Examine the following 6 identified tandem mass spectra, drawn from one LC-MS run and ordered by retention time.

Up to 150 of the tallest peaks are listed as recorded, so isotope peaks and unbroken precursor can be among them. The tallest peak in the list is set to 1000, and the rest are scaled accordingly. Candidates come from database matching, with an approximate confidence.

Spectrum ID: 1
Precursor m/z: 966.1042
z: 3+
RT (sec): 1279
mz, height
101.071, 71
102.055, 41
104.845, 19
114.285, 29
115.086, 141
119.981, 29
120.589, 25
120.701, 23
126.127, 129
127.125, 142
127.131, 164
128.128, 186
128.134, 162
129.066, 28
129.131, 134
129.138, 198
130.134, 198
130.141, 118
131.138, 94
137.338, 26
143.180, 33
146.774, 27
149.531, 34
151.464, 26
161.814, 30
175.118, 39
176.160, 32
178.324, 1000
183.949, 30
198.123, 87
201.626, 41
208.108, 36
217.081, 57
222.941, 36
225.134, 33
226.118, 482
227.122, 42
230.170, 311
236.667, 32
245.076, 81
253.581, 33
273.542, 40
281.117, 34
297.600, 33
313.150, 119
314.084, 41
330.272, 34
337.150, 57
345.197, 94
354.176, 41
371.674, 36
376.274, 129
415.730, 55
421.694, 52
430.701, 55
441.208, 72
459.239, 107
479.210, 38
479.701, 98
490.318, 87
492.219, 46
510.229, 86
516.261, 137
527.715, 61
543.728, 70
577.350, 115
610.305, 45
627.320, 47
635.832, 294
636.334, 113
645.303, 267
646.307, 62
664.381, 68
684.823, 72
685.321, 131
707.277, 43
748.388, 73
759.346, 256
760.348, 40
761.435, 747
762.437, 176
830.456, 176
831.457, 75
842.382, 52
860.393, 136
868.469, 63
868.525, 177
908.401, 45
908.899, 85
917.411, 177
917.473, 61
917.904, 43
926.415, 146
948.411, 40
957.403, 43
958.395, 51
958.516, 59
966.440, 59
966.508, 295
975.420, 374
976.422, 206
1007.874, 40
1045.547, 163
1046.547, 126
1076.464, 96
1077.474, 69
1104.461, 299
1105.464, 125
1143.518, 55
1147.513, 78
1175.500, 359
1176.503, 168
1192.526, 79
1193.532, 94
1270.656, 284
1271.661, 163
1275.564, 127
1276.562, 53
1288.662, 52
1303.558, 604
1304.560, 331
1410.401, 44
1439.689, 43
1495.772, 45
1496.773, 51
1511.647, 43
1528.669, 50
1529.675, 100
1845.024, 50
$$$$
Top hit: [+229.1629]-DGGGENTDEAQPQPQSQS[+79.9663]PSSNK[+229.1629]
Probability: 0.99
Mods: a TMT 6/10/11-plex tag on the N-terminus, phosphorylation on S18 and a TMT 6/10/11-plex tag on K23 | Monoisotopic mass: 2895.2925 Da | From protein: Serine/threonine-protein phosphatase 2A 56 kDa regulatory subunit (Ppp2r5d, Q7TNL5)
Annotation:
* 101.071 = immonium Q
* 102.055 = immonium E
* 126.127 = reporter
* 127.125 = reporter
* 127.131 = reporter
* 128.128 = reporter
* 128.134 = reporter
* 129.131 = reporter
* 129.138 = reporter
* 130.134 = reporter
* 130.141 = reporter
* 131.138 = reporter
* 198.123 = internal QP-CO
* 217.081 = internal TD
* 226.118 = internal QP
* 227.122 = internal QP M+1
* 230.170 = cleaved tag
* 245.076 = internal DE
* 313.150 = internal PQS
* 345.197 = b1
* 354.176 = internal QPQ
* 376.274 = y1
* 415.730 = y6-H3PO4 2+
* 441.208 = internal QPQS
* 459.239 = b3
* 490.318 = y2
* 516.261 = b4
* 577.350 = y3
* 635.832 = y10-H3PO4 2+
* 636.334 = y10-H3PO4 2+ M+1
* 645.303 = b5
* 646.307 = b5 M+1
* 664.381 = y4
* 684.823 = y10 2+
* 748.388 = y12-H3PO4 2+
* 759.346 = b6
* 760.348 = b6 M+1
* 761.435 = y5
* 762.437 = y5 M+1
* 830.456 = y6-H3PO4
* 831.457 = y6-H3PO4 M+1
* 842.382 = b7-H2O
* 860.393 = b7
* 957.403 = b8-H2O
* 958.395 = b8-NH3
* 958.516 = y7-H3PO4
* 975.420 = b8
* 976.422 = b8 M+1
* 1045.547 = y8-H3PO4
* 1046.547 = y8-H3PO4 M+1
* 1076.464 = a9
* 1077.474 = a9 M+1
* 1104.461 = b9
* 1105.464 = b9 M+1
* 1143.518 = y8
* 1175.500 = b10
* 1176.503 = b10 M+1
* 1270.656 = y10-H3PO4
* 1271.661 = y10-H3PO4 M+1
* 1275.564 = a11
* 1276.562 = a11 M+1
* 1303.558 = b11
* 1304.560 = b11 M+1
* 1495.772 = y12-H3PO4
* 1496.773 = y12-H3PO4 M+1
* 1511.647 = b13-NH3
* 1528.669 = b13

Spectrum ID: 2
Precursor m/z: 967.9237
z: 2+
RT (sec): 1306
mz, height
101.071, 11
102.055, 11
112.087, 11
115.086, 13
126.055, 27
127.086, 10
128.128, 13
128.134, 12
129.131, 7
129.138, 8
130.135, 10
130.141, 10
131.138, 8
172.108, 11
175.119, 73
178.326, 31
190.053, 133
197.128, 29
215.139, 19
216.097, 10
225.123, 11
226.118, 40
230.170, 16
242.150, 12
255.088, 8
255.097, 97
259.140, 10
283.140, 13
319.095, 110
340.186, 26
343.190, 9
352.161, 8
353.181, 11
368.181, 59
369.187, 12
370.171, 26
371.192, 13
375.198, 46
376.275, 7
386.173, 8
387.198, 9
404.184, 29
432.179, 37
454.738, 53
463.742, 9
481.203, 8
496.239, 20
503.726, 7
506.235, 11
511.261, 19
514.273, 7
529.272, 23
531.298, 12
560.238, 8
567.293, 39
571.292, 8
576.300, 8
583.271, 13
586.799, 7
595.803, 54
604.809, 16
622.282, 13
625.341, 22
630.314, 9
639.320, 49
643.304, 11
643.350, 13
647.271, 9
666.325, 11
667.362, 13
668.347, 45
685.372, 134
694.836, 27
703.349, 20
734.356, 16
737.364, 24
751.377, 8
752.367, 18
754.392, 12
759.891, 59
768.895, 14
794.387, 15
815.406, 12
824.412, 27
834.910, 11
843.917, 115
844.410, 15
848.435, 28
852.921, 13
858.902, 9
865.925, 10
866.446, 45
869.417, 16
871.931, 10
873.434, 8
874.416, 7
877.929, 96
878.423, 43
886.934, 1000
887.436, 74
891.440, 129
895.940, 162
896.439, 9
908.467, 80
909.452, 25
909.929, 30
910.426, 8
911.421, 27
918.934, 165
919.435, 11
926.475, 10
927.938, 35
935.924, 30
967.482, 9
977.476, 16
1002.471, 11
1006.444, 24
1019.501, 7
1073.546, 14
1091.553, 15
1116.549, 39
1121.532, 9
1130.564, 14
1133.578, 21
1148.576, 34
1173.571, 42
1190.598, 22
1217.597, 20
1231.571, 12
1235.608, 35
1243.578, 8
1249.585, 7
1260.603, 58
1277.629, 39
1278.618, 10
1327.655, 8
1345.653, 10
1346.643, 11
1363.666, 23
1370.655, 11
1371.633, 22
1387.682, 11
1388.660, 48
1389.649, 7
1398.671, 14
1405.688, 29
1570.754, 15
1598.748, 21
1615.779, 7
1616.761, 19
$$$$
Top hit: [+42.0106]-M[+15.9949]EIQSGPQPGS[+79.9663]PGRAER
Probability: 0.99
Mods: acetylation on the N-terminus, oxidation on M1 and phosphorylation on S11 | Monoisotopic mass: 1933.8353 Da | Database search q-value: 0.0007 | From protein: Tubulin--tyrosine ligase-like protein 12 (Ttll12, Q3UDE2)
Annotation:
* 101.071 = immonium Q
* 102.055 = immonium E
* 112.087 = immonium R-NH3
* 128.128 = reporter
* 128.134 = reporter
* 129.131 = reporter
* 129.138 = reporter
* 130.135 = reporter
* 130.141 = reporter
* 131.138 = reporter
* 175.119 = y1
* 190.053 = b1
* 255.097 = b2-CH4SO
* 283.140 = internal GPQ
* 319.095 = b2
* 353.181 = internal EIQ-H2O
* 368.181 = b3-CH4SO
* 369.187 = b3-CH4SO M+1
* 370.171 = internal QSGP
* 371.192 = internal EIQ
* 375.198 = y3
* 404.184 = a3
* 432.179 = b3
* 454.738 = y9-H3PO4 2+
* 496.239 = b4-CH4SO
* 503.726 = y9 2+
* 511.261 = internal PGRAE
* 514.273 = y4-NH3
* 531.298 = y4
* 560.238 = b4
* 567.293 = y11-H3PO4 2+
* 571.292 = y5-NH3
* 583.271 = b5-CH4SO
* 595.803 = y12-H3PO4 2+
* 639.320 = y13-H3PO4 2+
* 647.271 = b5
* 667.362 = y6-H2O
* 668.347 = y6-NH3
* 685.372 = y6
* 703.349 = y14-H3PO4 2+
* 754.392 = y7-H3PO4
* 759.891 = y15-H3PO4 2+
* 824.412 = y16-H3PO4 2+
* 908.467 = y9-H3PO4
* 918.934 = precursor-H3PO4 2+
* 919.435 = precursor-H3PO4 2+ M+1
* 935.924 = precursor-CH4SO 2+
* 1006.444 = y9
* 1133.578 = y11-H3PO4
* 1190.598 = y12-H3PO4
* 1277.629 = y13-H3PO4
* 1405.688 = y14-H3PO4
* 1598.748 = y15-H2O
* 1616.761 = y15

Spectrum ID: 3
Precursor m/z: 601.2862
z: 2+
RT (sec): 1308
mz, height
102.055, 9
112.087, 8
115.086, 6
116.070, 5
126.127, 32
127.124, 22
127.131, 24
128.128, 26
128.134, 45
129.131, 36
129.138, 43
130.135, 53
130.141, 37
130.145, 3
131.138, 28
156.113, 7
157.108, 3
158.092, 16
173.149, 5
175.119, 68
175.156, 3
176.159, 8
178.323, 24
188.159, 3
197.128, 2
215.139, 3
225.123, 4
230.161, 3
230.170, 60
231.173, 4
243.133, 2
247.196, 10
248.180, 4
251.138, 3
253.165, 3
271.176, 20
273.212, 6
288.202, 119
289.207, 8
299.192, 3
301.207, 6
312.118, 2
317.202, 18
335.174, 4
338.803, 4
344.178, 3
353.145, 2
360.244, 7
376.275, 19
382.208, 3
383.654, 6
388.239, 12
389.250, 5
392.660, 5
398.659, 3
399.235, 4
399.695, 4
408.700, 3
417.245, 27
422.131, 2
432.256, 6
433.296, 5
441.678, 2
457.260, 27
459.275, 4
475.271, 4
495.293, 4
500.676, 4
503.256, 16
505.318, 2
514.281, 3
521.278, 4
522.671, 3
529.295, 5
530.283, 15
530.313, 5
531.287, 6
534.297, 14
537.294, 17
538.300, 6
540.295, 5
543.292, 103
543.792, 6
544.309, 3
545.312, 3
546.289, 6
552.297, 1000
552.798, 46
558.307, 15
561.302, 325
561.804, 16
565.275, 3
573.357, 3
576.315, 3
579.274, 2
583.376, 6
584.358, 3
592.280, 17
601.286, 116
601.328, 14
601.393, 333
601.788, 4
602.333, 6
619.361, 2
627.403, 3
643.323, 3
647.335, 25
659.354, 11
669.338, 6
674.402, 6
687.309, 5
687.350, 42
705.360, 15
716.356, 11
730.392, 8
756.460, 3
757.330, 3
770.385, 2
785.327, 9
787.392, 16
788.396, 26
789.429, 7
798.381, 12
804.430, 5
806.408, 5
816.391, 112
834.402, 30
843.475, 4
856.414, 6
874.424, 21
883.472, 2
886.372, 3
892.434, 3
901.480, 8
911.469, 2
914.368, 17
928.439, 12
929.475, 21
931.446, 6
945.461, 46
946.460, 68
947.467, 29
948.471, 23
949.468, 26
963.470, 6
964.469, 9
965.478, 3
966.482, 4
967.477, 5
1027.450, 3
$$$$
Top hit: [+229.1629]-SAS[+79.9663]TEELR
Probability: 0.98
Mods: a TMT 6/10/11-plex tag on the N-terminus and phosphorylation on S3 | Monoisotopic mass: 1200.5590 Da
Annotation:
* 102.055 = immonium E
* 112.087 = immonium R-NH3
* 126.127 = reporter
* 127.124 = reporter
* 127.131 = reporter
* 128.128 = reporter
* 128.134 = reporter
* 129.131 = reporter
* 129.138 = reporter
* 130.135 = reporter
* 130.141 = reporter
* 130.145 = reporter
* 131.138 = reporter
* 157.108 = y1-H2O
* 158.092 = y1-NH3
* 175.119 = y1
* 215.139 = internal EL-CO
* 225.123 = internal EL-H2O
* 230.170 = cleaved tag
* 231.173 = cleaved tag M+1
* 243.133 = internal EL
* 271.176 = y2-NH3
* 288.202 = y2
* 289.207 = y2 M+1
* 317.202 = b1
* 360.244 = a2
* 388.239 = b2
* 399.235 = y3-H2O
* 417.245 = y3
* 457.260 = b3-H3PO4
* 546.289 = y4
* 552.297 = precursor-H3PO4 2+
* 552.798 = precursor-H3PO4 2+ M+1
* 558.307 = b4-H3PO4
* 592.280 = precursor-H2O 2+
* 601.286 = precursor 2+
* 601.788 = precursor 2+ M+1
* 647.335 = y5
* 687.350 = b5-H3PO4
* 716.356 = y6-H3PO4
* 757.330 = a5
* 785.327 = b5
* 787.392 = y7-H3PO4
* 816.391 = b6-H3PO4
* 886.372 = a6
* 914.368 = b6
* 929.475 = b7-H3PO4
* 1027.450 = b7

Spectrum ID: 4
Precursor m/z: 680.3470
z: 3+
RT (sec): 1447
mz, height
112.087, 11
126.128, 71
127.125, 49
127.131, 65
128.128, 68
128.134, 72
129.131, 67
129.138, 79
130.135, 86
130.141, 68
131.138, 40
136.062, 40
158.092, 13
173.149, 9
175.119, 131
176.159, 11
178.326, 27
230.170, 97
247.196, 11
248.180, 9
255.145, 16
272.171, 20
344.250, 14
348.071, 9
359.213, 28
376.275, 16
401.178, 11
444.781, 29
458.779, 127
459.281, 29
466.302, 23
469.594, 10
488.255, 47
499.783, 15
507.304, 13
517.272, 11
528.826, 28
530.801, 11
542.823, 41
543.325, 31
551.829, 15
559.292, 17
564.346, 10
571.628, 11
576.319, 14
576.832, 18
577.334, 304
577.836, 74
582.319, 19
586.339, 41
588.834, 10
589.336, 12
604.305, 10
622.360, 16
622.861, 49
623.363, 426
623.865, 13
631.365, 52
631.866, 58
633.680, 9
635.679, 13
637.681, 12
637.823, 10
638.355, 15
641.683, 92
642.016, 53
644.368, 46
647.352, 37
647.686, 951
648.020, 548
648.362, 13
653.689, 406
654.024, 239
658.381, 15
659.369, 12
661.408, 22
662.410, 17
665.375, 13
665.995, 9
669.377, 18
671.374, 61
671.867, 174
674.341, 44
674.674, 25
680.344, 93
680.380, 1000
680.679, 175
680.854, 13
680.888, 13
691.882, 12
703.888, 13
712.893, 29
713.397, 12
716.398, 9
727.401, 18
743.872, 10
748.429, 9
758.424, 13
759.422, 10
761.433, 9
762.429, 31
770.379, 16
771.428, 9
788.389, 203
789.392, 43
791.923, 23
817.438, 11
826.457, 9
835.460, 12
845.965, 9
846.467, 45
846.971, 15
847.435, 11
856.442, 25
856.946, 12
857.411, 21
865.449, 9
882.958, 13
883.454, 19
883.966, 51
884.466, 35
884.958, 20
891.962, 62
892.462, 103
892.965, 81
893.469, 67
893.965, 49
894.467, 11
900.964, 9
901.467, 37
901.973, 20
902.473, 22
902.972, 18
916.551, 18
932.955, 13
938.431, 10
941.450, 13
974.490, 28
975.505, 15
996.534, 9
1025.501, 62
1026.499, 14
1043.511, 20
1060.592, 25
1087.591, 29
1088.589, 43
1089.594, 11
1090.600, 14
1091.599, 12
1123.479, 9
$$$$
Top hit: [+229.1629]-EEAK[+229.1629]PAS[+79.9663]PSSVQDR
Probability: 0.99
Mods: a TMT 6/10/11-plex tag on the N-terminus, a TMT 6/10/11-plex tag on K4 and phosphorylation on S7 | Monoisotopic mass: 2038.0138 Da | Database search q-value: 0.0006 | From protein: Transport and Golgi organization protein 1 homolog (Mia3, Q8BI84)
Annotation:
* 112.087 = immonium R-NH3
* 126.128 = reporter
* 127.125 = reporter
* 127.131 = reporter
* 128.128 = reporter
* 128.134 = reporter
* 129.131 = reporter
* 129.138 = reporter
* 130.135 = reporter
* 130.141 = reporter
* 131.138 = reporter
* 158.092 = y1-NH3
* 175.119 = y1
* 230.170 = cleaved tag
* 359.213 = b1
* 401.178 = y3-NH3
* 458.779 = b4 2+
* 459.281 = b4 2+ M+1
* 488.255 = b2
* 507.304 = b5 2+
* 517.272 = y4
* 542.823 = b6 2+
* 543.325 = b6 2+ M+1
* 559.292 = b3
* 577.334 = b7-H3PO4 2+
* 577.836 = b7-H3PO4 2+ M+1
* 604.305 = y5
* 647.686 = precursor-H3PO4 3+
* 648.020 = precursor-H3PO4 3+ M+1
* 669.377 = b9-H3PO4 2+
* 674.341 = precursor-H2O 3+
* 674.674 = precursor-H2O 3+ M+1
* 680.344 = precursor 3+
* 680.679 = precursor 3+ M+1
* 691.882 = y11-H3PO4 2+
* 712.893 = b10-H3PO4 2+
* 713.397 = b10-H3PO4 2+ M+1
* 727.401 = y12-H3PO4 2+
* 762.429 = b11-H3PO4 2+
* 770.379 = y7-H2O
* 788.389 = y7
* 789.392 = y7 M+1
* 791.923 = y13-H3PO4 2+
* 826.457 = b12-H3PO4 2+
* 857.411 = y8-H3PO4
* 883.966 = b13-H3PO4 2+
* 884.466 = b13-H3PO4 2+ M+1
* 916.551 = b4
* 932.955 = b13 2+
* 1025.501 = y10-H3PO4
* 1026.499 = y10-H3PO4 M+1
* 1123.479 = y10

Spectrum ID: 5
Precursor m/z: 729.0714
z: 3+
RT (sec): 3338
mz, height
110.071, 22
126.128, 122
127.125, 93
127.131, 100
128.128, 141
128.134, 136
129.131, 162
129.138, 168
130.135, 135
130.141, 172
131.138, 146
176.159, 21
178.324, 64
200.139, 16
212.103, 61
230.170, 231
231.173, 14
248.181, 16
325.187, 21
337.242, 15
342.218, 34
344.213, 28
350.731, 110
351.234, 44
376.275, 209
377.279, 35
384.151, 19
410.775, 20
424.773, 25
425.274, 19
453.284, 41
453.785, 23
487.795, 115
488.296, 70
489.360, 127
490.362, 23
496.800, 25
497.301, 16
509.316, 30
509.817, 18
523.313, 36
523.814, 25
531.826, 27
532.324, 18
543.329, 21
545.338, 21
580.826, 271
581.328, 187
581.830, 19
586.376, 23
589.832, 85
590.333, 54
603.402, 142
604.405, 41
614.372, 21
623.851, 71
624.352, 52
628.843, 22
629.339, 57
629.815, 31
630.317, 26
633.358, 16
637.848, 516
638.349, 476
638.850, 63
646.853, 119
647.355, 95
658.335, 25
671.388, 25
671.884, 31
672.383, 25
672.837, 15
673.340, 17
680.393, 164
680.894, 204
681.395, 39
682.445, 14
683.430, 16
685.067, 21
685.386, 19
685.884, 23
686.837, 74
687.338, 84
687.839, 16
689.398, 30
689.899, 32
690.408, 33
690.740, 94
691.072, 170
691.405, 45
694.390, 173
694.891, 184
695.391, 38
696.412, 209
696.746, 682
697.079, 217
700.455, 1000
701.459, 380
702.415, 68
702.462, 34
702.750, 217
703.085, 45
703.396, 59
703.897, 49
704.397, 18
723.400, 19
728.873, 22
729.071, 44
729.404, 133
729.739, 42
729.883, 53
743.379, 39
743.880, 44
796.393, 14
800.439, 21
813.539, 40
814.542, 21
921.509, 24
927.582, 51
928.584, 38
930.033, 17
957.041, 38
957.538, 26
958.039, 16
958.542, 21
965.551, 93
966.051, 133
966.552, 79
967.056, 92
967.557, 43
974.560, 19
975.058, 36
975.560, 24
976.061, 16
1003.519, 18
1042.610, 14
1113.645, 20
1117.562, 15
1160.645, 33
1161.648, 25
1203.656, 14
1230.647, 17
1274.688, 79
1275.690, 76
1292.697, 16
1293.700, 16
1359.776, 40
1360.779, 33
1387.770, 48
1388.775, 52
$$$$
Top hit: [+229.1629]-NK[+229.1629]FGS[+79.9663]ADNIPNLK[+229.1629]
Probability: 0.99
Mods: a TMT 6/10/11-plex tag on the N-terminus, a TMT 6/10/11-plex tag on K2, phosphorylation on S5 and a TMT 6/10/11-plex tag on K13 | Monoisotopic mass: 2184.1913 Da | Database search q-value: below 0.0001 | From protein: Transmembrane and coiled-coil domains protein 1 (Tmcc1, Q69ZZ6)
Annotation:
* 126.128 = reporter
* 127.125 = reporter
* 127.131 = reporter
* 128.128 = reporter
* 128.134 = reporter
* 129.131 = reporter
* 129.138 = reporter
* 130.135 = reporter
* 130.141 = reporter
* 131.138 = reporter
* 212.103 = internal PN
* 230.170 = cleaved tag
* 231.173 = cleaved tag M+1
* 325.187 = internal NIP
* 342.218 = y4-NH3 2+
* 344.213 = b1
* 350.731 = y4 2+
* 351.234 = y4 2+ M+1
* 376.275 = y1
* 377.279 = y1 M+1
* 424.773 = b3 2+
* 425.274 = b3 2+ M+1
* 453.284 = b4 2+
* 453.785 = b4 2+ M+1
* 487.795 = b5-H3PO4 2+
* 488.296 = b5-H3PO4 2+ M+1
* 489.360 = y2
* 490.362 = y2 M+1
* 523.313 = b6-H3PO4 2+
* 523.814 = b6-H3PO4 2+ M+1
* 580.826 = b7-H3PO4 2+
* 581.328 = b7-H3PO4 2+ M+1
* 581.830 = b7-H3PO4 2+ M+2
* 586.376 = y3-NH3
* 603.402 = y3
* 604.405 = y3 M+1
* 629.815 = b7 2+
* 630.317 = b7 2+ M+1
* 637.848 = b8-H3PO4 2+
* 638.349 = b8-H3PO4 2+ M+1
* 638.850 = b8-H3PO4 2+ M+2
* 682.445 = y4-H2O
* 683.430 = y4-NH3
* 686.837 = b8 2+
* 687.338 = b8 2+ M+1
* 687.839 = b8 2+ M+2
* 694.390 = b9-H3PO4 2+
* 694.891 = b9-H3PO4 2+ M+1
* 695.391 = b9-H3PO4 2+ M+2
* 696.412 = precursor-H3PO4 3+
* 700.455 = y4
* 701.459 = y4 M+1
* 702.462 = y4 M+2
* 723.400 = precursor-NH3 3+
* 729.071 = precursor 3+
* 743.379 = b9 2+
* 743.880 = b9 2+ M+1
* 813.539 = y5
* 814.542 = y5 M+1
* 927.582 = y6
* 928.584 = y6 M+1
* 1042.610 = y7
* 1113.645 = y8
* 1160.645 = b7-H3PO4
* 1161.648 = b7-H3PO4 M+1
* 1274.688 = b8-H3PO4
* 1275.690 = b8-H3PO4 M+1
* 1387.770 = b9-H3PO4
* 1388.775 = b9-H3PO4 M+1

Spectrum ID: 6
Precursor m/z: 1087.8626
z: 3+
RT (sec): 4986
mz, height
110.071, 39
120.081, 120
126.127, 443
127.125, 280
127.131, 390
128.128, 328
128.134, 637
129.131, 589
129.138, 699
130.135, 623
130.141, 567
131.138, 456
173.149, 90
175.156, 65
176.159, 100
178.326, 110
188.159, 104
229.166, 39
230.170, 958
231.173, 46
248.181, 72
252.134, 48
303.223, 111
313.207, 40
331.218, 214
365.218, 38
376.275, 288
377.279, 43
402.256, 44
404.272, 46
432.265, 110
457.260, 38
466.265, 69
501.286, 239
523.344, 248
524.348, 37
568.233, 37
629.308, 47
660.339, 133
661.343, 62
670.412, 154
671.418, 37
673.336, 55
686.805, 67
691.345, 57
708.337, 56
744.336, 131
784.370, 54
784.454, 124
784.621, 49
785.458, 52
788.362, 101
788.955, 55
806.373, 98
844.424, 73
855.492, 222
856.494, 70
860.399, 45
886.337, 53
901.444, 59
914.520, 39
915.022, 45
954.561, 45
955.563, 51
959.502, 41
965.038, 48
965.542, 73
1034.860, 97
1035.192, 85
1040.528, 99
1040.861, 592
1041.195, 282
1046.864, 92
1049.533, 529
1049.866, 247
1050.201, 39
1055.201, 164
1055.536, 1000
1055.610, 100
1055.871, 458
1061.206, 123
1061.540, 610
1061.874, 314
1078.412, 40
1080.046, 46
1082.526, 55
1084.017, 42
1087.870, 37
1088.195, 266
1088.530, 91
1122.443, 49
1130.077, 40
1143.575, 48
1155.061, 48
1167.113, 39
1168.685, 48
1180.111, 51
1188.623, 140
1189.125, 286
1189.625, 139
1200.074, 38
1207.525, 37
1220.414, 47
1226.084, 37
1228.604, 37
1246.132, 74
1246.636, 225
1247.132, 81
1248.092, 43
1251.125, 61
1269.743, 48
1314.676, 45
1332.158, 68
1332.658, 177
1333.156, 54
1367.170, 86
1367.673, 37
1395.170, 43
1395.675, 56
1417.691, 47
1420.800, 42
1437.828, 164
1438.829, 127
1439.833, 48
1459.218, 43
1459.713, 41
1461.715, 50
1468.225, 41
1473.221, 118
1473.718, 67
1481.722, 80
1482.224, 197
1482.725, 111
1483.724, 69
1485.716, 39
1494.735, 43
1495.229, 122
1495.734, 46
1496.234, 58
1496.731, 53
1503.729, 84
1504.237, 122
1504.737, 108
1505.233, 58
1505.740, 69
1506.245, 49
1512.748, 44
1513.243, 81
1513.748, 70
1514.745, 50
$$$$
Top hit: [+229.1629]-TTS[+79.9663]GDDAC[+45.9877]NLTSFRPATLTVANFFK[+229.1629]
Probability: 0.98
Mods: a TMT 6/10/11-plex tag on the N-terminus, phosphorylation on S3, methylthio (MMTS) blocking on C8 and a TMT 6/10/11-plex tag on K25 | Monoisotopic mass: 3260.5653 Da | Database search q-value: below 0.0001 | From protein: Dedicator of cytokinesis protein 7 (Dock7, Q8R1A4)
Annotation:
* 120.081 = immonium F
* 126.127 = reporter
* 127.125 = reporter
* 127.131 = reporter
* 128.128 = reporter
* 128.134 = reporter
* 129.131 = reporter
* 129.138 = reporter
* 130.135 = reporter
* 130.141 = reporter
* 131.138 = reporter
* 230.170 = cleaved tag
* 231.173 = cleaved tag M+1
* 303.223 = a1
* 331.218 = b1
* 376.275 = y1
* 377.279 = y1 M+1
* 404.272 = a2
* 432.265 = b2
* 501.286 = b3-H3PO4
* 523.344 = y2
* 524.348 = y2 M+1
* 670.412 = y3
* 671.418 = y3 M+1
* 673.336 = b5-H3PO4
* 784.454 = y4
* 785.458 = y4 M+1
* 788.362 = b6-H3PO4
* 788.955 = y12-NH3 2+
* 855.492 = y5
* 856.494 = y5 M+1
* 886.337 = b6
* 914.520 = y14 2+
* 915.022 = y14 2+ M+1
* 954.561 = y6
* 955.563 = y6 M+1
* 965.038 = y15 2+
* 965.542 = y15 2+ M+1
* 1055.201 = precursor-H3PO4 3+
* 1055.610 = y7
* 1122.443 = b9-H3PO4
* 1155.061 = b20-H3PO4 2+
* 1168.685 = y8
* 1180.111 = y19-NH3 2+
* 1188.623 = y19 2+
* 1189.125 = y19 2+ M+1
* 1189.625 = y19 2+ M+2
* 1220.414 = b9
* 1246.132 = y20 2+
* 1269.743 = y9
* 1332.158 = y22 2+
* 1332.658 = y22 2+ M+1
* 1333.156 = y22 2+ M+2
* 1420.800 = y11-NH3
* 1437.828 = y11
* 1438.829 = y11 M+1
* 1439.833 = y11 M+2

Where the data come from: In terms of species, the sample is from Mus musculus. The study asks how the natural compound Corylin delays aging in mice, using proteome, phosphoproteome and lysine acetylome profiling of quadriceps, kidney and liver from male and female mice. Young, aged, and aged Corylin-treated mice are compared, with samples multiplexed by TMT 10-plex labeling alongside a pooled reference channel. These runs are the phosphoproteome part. Sample details: strain: C57BL/6J; material: quadriceps muscle; extract: TiO2 phosphopeptide enrichment (acetyl-lysine flow-through); sex: female; mixed groups: young, aged, aged + Corylin, pooled reference. Cleaved with trypsin. The instrument was Orbitrap Fusion Lumos.